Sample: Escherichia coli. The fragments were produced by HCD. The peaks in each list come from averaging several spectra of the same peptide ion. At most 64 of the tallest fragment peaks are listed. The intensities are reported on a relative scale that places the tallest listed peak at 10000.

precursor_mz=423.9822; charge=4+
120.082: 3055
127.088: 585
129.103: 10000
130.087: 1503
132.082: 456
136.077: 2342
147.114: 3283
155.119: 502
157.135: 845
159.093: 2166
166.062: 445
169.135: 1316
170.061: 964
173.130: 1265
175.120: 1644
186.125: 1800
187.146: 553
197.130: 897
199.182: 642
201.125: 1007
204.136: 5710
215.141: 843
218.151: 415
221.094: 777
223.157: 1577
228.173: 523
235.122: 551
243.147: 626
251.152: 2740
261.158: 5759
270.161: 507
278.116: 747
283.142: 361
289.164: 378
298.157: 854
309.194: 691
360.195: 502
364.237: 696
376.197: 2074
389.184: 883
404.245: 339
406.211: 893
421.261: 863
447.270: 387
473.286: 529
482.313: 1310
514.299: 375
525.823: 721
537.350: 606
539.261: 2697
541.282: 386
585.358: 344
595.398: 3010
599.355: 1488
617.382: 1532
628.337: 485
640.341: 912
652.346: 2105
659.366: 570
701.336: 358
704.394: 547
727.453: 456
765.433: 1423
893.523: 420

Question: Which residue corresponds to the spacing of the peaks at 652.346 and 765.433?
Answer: The separation is 113.087, consistent with leucine or isoleucine (L/I) at residue mass 113.084.

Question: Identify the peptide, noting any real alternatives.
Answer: VWKGDDVKLIYSNR [firm, 99%]

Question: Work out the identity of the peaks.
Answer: 175.120 y(1), 289.164 y(2), 376.197 y(3), 539.261 y(4), 652.346 y(5), 765.433 y(6), 893.523 y(7), 447.270 y(7)++, 640.341 y(11)++, 704.394 y(12)++, 701.336 b(6), 659.366 b(11)++, 136.077 Imm-Y, 159.093 Imm-W

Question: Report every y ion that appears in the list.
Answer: y1, y2, y3, y4, y5, y6, y7, y11 and y12.

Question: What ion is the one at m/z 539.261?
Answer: Peak m/z 539.261 -> y(4): the last 4 residues (YSNR), charge 1+.

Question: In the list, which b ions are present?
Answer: b6 and b11.

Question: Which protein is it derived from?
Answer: Cell division protein FtsP (ftsP, P26648), residues 81 to 94.